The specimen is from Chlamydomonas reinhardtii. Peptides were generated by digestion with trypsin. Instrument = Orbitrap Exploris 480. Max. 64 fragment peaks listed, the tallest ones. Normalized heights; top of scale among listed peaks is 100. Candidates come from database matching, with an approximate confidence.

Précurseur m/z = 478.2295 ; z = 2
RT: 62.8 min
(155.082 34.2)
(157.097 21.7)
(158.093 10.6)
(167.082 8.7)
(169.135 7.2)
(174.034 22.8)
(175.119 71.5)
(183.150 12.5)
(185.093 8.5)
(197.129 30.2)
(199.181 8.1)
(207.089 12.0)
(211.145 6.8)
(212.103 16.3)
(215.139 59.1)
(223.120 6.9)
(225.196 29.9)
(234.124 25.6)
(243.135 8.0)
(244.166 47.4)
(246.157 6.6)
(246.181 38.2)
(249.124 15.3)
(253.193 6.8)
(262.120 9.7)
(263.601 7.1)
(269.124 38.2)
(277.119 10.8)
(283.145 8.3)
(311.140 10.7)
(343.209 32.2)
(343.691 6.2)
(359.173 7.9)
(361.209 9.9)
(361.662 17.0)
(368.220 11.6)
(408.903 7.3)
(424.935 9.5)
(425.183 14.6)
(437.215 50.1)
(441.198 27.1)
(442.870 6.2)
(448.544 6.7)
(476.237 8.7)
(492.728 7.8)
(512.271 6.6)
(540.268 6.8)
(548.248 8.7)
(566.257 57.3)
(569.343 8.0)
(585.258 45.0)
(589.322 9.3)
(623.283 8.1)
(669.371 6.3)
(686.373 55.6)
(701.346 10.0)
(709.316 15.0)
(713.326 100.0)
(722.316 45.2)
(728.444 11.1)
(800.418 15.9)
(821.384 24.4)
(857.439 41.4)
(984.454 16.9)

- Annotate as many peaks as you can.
  175.119	y1
437.215	y3
566.257	y4
713.326	y5
243.135	b2
158.093	y1-NH3
548.248	y4-H2O
215.139	a2

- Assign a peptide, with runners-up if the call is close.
  EIFEFDR
Est. probability: 95%

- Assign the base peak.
  Ion y5 is the peak at m/z 713.326: the last 5 residues (FEFDR), charge 1+.